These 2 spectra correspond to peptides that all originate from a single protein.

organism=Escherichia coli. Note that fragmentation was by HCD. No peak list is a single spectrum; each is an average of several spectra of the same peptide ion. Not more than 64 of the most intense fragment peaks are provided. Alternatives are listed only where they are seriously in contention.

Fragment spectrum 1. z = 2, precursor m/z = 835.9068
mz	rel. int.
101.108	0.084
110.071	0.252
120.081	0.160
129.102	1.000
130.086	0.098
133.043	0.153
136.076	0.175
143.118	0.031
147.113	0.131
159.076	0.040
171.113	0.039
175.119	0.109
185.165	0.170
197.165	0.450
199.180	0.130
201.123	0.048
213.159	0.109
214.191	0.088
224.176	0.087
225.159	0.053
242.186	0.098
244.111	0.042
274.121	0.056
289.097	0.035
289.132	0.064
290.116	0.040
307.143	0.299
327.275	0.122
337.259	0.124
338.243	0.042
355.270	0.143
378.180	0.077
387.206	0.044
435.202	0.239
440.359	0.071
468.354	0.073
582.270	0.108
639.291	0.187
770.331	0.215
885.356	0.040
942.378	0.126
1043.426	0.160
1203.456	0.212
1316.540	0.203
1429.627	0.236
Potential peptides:
1) KIILC[Carbamidomethyl]TGDMGFGAC[Carbamidomethyl]K: 99%
Assignments:
147.113	y1
307.143	y2
378.180	y3
435.202	y4
582.270	y5
639.291	y6
770.331	y7
885.356	y8
942.378	y9
1043.426	y10
1203.456	y11
1316.540	y12
1429.627	y13
242.186	b2
355.270	b3
468.354	b4
129.102	y1-H2O
130.086	y1-NH3
289.132	y2-H2O
290.116	y2-NH3
224.176	b2-H2O
225.159	b2-NH3
337.259	b3-H2O
338.243	b3-NH3
101.108	a1
214.191	a2
327.275	a3
440.359	a4
159.076	int(TG)
274.121	int(LC[Carbamidomethyl])
289.097	int(GAC[Carbamidomethyl])
387.206	int(ILC[Carbamidomethyl])
120.081	immonium F
133.043	immonium C(cam)

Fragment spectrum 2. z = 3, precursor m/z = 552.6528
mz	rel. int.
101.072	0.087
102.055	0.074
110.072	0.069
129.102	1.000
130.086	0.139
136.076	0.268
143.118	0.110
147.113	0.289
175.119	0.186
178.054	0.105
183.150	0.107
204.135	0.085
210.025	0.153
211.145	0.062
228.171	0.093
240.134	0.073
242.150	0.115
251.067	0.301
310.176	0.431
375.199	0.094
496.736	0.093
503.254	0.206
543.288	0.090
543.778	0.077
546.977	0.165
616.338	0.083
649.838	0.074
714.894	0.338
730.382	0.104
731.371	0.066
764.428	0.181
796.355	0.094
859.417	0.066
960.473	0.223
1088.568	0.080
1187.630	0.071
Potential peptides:
1) KVLQVKTENLQAER: 99%
Assignments:
175.119	y1
375.199	y3
503.254	y4
616.338	y5
730.382	y6
859.417	y7
960.473	y8
1088.568	y9
1187.630	y10
714.894	y12²⁺
764.428	y13²⁺
228.171	b2
649.838	y11-NH3²⁺
211.145	b2-NH3
546.977	precursor-NH3³⁺
101.072	immonium Q
102.055	immonium E

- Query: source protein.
  Serine--tRNA ligase (serS, P0A8L1).

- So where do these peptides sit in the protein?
  KVLQVKTENLQAER (38-51), KIILCTGDMGFGACK (325-339).

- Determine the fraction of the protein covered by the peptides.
  7% of the sequence (29 out of 430 residues).